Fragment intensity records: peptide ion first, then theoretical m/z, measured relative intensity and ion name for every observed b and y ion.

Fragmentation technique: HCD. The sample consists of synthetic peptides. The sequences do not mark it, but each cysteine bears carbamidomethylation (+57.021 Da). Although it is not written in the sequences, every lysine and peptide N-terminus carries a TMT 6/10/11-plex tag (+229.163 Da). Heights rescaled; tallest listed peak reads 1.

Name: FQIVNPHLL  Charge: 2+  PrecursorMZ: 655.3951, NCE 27
245.19|0.030 y2
377.24|0.020 b1
382.24|0.050 y3
479.30|0.150 y4
505.30|0.030 b2
533.31|1.000 b7++
589.85|0.720 b8++
593.34|0.030 y5
618.38|0.070 b3
717.45|0.110 b4
831.49|0.370 b5
928.55|0.010 b6
1065.60|0.010 b7

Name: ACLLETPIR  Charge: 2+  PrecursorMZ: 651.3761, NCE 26
175.12|0.450 y1
301.21|0.220 b1
385.26|0.110 y3
461.24|0.150 b2
486.30|0.880 y4
574.32|0.180 b3
615.35|0.090 y5
687.41|0.260 b4
728.43|0.130 y6
816.45|1.000 b5
841.51|0.080 y7
917.50|0.480 b6
1001.54|0.250 y8
1127.63|0.210 b8

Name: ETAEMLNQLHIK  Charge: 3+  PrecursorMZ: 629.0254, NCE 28
313.71|0.970 y3++
359.21|0.060 b1
370.26|0.220 y4++
376.28|1.000 y1
434.28|0.100 y5++
460.26|0.030 b2
489.36|0.900 y2
491.31|0.160 y6++
531.30|0.050 b3
547.85|0.040 y7++
613.37|0.080 y8++
626.42|0.940 y3
660.34|0.280 b4
698.86|0.480 b10++
713.41|0.010 y10++
739.50|0.190 y4
755.40|0.180 b11++
791.38|0.330 b5
904.46|0.200 b6
981.60|0.030 y6
1018.51|0.130 b7
1146.57|0.130 b8
1259.65|0.160 b9